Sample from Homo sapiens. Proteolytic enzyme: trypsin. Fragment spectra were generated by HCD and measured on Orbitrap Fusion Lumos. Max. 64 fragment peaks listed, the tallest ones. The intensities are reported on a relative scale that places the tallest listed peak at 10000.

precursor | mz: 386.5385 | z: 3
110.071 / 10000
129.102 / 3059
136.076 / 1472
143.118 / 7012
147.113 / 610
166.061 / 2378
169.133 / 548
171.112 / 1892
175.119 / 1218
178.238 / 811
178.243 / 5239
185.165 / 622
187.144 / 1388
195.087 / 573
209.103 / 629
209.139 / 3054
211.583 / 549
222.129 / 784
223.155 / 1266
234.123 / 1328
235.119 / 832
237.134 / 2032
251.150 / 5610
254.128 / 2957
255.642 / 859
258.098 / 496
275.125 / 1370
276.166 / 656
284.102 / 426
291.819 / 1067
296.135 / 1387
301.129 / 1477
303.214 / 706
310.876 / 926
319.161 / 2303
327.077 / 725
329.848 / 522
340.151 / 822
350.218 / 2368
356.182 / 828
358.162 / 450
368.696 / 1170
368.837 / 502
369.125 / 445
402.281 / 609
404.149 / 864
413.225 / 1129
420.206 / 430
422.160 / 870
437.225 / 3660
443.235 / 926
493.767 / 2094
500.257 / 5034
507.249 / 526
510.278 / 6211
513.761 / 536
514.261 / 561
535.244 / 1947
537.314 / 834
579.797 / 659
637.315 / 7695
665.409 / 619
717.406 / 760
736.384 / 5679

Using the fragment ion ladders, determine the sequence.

Precursor m/z 386.5385 at 3+ works out to 1156.594 Da neutral mass.

y-ion series, C-terminus onward, starting at 19.018 (water plus a proton):
y1 175.119: +156.101 = R
y2 276.166: +101.047 = T
y3 413.225: +137.059 = H
y4 510.278: +97.053 = P
Beyond the last y ion, up to the whole peptide (MH+): 647.32 = residues not identified by this step

b series from the N-terminal end, starting value H+ (1.007):
b2 275.125: +274.118 = a gap consistent with H + H
b3 422.160: +147.035 = M(+15.99)
b4 535.244: +113.084 = L/I

The complement of y 510.278 lies 113.09 from b 535.244: L/I

These singly charged ions give only part of the sequence: [274.118 Da]M(+15.99)LLPHTR. I and L are not distinguished.

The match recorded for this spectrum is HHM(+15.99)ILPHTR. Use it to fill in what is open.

274.118 = HH (calculated 274.118)
The whole peptide comes to 1156.592 Da, against 1156.594 measured.

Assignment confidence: 0.99
Assigned peaks: imm(H) 110.071, y(1) 175.119, b(3)++ 211.583, y(4)++ 255.642, b(2) 275.125, y(2) 276.166, b(3)-CH4SO 358.162, b(3)-H2O 404.149, y(3) 413.225, b(3) 422.160, a(4) 507.249, y(4) 510.278, b(4) 535.244
Likely co-fragmented peptide: AVLHVHGGGGPR, 3+, precursor 386.22. Ions: b(2) 171.112, y(5) 443.235, y(6) 500.257, y(7) 637.315, y(8) 736.384